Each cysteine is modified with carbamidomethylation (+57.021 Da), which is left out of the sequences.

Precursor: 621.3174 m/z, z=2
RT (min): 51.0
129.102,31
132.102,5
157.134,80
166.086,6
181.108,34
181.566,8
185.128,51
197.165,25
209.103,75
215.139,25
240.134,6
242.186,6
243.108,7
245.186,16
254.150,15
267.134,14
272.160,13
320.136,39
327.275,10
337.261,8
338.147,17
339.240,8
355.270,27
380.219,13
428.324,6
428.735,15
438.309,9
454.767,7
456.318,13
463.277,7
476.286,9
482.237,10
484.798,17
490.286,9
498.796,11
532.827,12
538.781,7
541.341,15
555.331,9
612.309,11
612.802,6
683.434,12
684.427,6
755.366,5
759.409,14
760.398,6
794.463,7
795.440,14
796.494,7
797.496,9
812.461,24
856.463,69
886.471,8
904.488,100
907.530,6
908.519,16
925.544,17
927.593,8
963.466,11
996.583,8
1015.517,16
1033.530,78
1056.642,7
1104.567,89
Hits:
1. HAEPSRVGELF, probability 99%
Modified residues: none; Chemical formula: C55H84N16O17; Monoisotopic mass: 1240.6200 Da; Error: +0.2 ppm; Share of listed intensity explained: 41%; Bond coverage: 5 of 10; Precursor neutral mass: 1240.620 Da
Labelled peaks: 166.086 (y1), 181.108 (a2), 209.103 (b2), 320.136 (b3-H2O), 338.147 (b3), 482.237 (b9++), 538.781 (b10++), 612.309 (precursor-H2O++), 612.802 (precursor-NH3++), 886.471 (y8-H2O), 904.488 (y8), 963.466 (b9), 1015.517 (y9-H2O), 1033.530 (y9), 1104.567 (y10)

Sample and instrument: The sample under study is from Homo sapiens. The sample was digested using chymotrypsin. The peptide ions were fragmented by HCD; the mass spectrometer was Orbitrap Eclipse.